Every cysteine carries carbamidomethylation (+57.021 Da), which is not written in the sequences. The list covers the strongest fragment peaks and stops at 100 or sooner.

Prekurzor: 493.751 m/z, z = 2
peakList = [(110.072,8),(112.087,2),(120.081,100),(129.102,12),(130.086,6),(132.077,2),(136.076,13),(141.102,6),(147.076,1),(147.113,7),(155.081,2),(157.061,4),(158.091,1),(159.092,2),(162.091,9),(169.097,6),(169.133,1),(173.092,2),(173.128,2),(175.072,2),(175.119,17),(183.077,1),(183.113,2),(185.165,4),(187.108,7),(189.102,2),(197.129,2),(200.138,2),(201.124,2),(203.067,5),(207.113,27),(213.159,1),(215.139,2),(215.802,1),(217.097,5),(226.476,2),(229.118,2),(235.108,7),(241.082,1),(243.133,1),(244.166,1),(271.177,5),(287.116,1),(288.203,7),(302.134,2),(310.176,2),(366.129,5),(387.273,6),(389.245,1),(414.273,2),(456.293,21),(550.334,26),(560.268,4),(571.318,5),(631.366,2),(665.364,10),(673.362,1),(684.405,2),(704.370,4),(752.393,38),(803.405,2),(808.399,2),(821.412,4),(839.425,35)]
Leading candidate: FSSDYVLR
ID confidence: 0.99
Modified residues: none | Taxon: Solanum lycopersicum | Neutral mass: 985.487 Da | Residues the ladder does not order: none
What each peak is: 175.119 [y1], 288.203 [y2], 387.273 [y3], 550.334 [y4], 665.364 [y5], 752.393 [y6], 839.425 [y7], 235.108 [b2], 158.091 [y1-17], 271.177 [y2-17], 821.412 [y7-18], 217.097 [b2-18], 207.113 [a2], 147.076 [internal SS-28], 157.061 [internal SS-18], 175.072 [internal SS], 185.165 [internal VL-28], 203.067 [internal SD], 213.159 [internal VL], 366.129 [internal SDY], 112.087 [imm R-17], 120.081 [imm F], 136.076 [imm Y]

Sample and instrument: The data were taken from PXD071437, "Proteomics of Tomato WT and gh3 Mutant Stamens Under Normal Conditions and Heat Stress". Origin (species): Solanum lycopersicum. The sample: strain: Micro-Tom; material: stamens from 10 mm floral buds. The proteins underwent trypsin digestion. Instrument | Q Exactive.